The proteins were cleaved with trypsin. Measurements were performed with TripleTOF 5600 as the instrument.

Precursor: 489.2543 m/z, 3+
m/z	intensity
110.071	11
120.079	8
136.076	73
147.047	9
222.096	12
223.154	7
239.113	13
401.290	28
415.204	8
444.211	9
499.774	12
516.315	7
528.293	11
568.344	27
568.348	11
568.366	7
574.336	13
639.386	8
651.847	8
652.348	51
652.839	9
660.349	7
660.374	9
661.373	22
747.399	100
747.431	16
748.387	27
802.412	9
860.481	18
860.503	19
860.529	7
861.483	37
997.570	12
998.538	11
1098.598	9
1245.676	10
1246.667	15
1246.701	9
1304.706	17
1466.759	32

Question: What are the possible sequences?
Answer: YGFTHISSGDLLR
P(correct): 0.99

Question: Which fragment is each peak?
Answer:
imm. H: 110.071
imm. F: 120.079
imm. Y: 136.076
y3: 401.290
y4: 516.315
y12^2+: 651.847
y6: 660.374
y7: 747.399
y8: 860.481
y10: 1098.598
y11: 1245.676